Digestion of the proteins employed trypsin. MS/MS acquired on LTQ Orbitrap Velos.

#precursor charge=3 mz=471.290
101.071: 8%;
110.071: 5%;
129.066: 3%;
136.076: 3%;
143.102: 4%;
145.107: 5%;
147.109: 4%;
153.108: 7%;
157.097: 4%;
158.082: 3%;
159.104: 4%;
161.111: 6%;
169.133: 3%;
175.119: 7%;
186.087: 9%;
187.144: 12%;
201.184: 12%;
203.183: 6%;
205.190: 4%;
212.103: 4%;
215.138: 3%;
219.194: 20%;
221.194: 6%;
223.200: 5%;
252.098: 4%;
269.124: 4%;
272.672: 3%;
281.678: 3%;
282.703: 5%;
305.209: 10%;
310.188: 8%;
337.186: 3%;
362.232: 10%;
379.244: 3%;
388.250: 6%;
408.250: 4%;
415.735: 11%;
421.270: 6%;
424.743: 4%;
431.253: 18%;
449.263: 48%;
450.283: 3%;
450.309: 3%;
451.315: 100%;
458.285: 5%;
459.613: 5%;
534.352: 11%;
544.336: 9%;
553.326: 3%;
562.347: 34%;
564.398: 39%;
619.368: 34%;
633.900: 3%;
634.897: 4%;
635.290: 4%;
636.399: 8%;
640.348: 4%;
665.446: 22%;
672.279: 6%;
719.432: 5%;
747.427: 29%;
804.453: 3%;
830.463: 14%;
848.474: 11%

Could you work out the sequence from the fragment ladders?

The precursor is at m/z 471.290, its charge is 3+, and its neutral mass is 1410.848 Da.

The y series is read from the C-terminus and starts from water plus a proton (19.018):
y1 451.315: +432.297 = K(+304.21)
y2 564.398: +113.083 = L/I
y3 665.446: +101.048 = T
Subtract the last y ion from the whole peptide (MH+): 746.41 = an unassigned stretch

From a start of one proton (1.007), the b ions read from the N-terminal end:
b1 362.232: +361.225 = G with the terminal +304.21
b2 449.263: +87.031 = S
b3 562.347: +113.084 = L/I
b4 619.368: +57.021 = G
b5 747.427: +128.059 = Q
b6 848.474: +101.047 = T
Last b ion to whole peptide (MH+, less water): 545.37 = possibly K(+304.21) + L/I (order not shown)

The matching sequence is [iTRAQ8plex]-GSLGQTLK[iTRAQ8plex], which has a calculated mass of 1410.866 Da. These steps cannot tell L from I.

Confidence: 0.90
Identified fragments: y1 (451.315), b2 (449.263), y2 (564.398), b3 (562.347), b4 (619.368), b5 (747.427), y3 (665.446), b2-H2O (431.253), b6-H2O (830.463), internal TL-CO (187.144), a3 (534.352), b6 (848.474), b1 (362.232), whole tag (305.209), internal GQ (186.087), b3-H2O (544.336), imm(Q) (101.071), a2 (421.270), y4-H2O++ (388.250), y2++ (282.703), a5 (719.432), internal TL (215.138)